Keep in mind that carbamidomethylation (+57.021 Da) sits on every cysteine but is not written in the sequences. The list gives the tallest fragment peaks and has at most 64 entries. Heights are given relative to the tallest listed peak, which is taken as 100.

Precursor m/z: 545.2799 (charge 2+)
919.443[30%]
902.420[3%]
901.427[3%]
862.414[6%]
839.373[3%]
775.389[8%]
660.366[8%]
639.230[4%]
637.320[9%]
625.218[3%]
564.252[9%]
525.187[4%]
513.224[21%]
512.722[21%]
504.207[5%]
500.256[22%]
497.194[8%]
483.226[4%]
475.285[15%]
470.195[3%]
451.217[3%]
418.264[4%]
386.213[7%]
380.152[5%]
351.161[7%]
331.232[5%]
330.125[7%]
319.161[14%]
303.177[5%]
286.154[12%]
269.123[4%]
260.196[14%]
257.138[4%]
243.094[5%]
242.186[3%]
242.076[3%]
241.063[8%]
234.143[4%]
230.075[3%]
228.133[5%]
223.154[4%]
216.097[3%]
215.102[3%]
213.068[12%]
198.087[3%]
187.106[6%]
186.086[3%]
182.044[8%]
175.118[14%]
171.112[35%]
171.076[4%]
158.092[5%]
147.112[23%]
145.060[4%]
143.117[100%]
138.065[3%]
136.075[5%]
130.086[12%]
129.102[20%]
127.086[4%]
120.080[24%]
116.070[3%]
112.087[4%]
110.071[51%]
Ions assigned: 143.117 = a2 | 171.112 = b2 | 919.443 = y10 | 147.112 = y1 | 129.102 = y1-H2O | 475.285 = y5 | 260.196 = y2 | 130.086 = y1-NH3 | 660.366 = y7 | 775.389 = y8 | 862.414 = y9 | 158.092 = int NA-CO | 228.133 = b3 | 331.232 = y3 | 418.264 = y4 | 145.060 = int GS | 216.097 = int AGS | 451.217 = y10-H2O++ | 902.420 = y10-NH3 | 198.087 = int AGS-H2O | 901.427 = y10-H2O | 242.186 = y2-H2O | 230.075 = int DN | 186.086 = int NA
Assignment: GLGSDNAGSALK
Confidence: secure, 99%
PTMs: none; Molecular formula: C44H76N14O18; Calculated mass: 1088.5462 Da; Mass error: -0.9 ppm; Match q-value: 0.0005; Observed mass: 1088.545 Da

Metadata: Protein digestion was performed with trypsin. Acquisition: HCD on Q Exactive.